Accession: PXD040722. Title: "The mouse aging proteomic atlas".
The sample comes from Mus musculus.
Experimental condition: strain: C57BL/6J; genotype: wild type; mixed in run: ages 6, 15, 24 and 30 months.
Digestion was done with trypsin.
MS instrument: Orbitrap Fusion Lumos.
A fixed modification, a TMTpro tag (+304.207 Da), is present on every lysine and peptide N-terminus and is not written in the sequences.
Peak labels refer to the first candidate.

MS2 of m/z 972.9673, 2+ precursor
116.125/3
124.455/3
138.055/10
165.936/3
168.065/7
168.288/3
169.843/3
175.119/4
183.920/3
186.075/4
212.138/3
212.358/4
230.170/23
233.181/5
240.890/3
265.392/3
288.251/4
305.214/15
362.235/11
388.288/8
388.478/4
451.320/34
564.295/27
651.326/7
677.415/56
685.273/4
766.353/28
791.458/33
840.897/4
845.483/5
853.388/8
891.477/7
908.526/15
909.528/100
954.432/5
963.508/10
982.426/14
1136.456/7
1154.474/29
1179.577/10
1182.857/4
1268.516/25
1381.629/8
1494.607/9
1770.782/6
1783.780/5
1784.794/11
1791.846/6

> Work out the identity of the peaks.
y1 = 451.320; y3 = 677.415; y4 = 791.458; y6 = 963.508; y8 = 1179.577; y10 = 1381.629; b1 = 362.235; b3 = 564.295; b4 = 651.326; b5 = 766.353; b6 = 853.388; b7 = 982.426; b9 = 1154.474; b10 = 1268.516; b12 = 1494.607; b9-H2O = 1136.456; a7 = 954.432; intact tag = 305.214

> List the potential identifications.
GSDSDSEGDNPEK (99%)

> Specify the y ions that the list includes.
y1, y3, y4, y6, y8 and y10.

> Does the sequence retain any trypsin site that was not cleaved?
Zero.

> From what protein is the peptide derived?
Vacuolar protein sorting-associated protein 4A (Vps4a, Q8VEJ9), residues 94 to 106.